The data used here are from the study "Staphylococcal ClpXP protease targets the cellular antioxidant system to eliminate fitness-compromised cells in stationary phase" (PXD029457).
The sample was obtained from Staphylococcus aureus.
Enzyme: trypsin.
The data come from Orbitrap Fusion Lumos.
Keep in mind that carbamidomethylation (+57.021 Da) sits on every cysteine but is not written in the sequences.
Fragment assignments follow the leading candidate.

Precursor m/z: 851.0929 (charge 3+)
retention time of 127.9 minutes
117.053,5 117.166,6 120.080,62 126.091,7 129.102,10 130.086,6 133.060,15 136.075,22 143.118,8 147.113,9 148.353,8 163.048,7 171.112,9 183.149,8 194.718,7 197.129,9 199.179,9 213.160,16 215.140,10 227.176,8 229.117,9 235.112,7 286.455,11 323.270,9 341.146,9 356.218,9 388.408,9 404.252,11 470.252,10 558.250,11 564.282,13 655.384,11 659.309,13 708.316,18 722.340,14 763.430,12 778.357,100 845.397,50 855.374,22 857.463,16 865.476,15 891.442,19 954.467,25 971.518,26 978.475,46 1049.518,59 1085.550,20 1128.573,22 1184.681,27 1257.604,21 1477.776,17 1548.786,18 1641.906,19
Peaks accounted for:
ion	m/z
y7	778.357
imm(F)	120.080
y10	1049.518
y9	978.475
y8	891.442
y3	404.252
y1-H2O	129.102
internal-LLE	356.218
y1	147.113
imm(K(ac))	143.118
imm(K(ac)-NH3)	126.091
y1-NH3	130.086
Candidate: QLLELMEGNVEFVASLGSDDK[+42.0106]SK (very weak, 35%)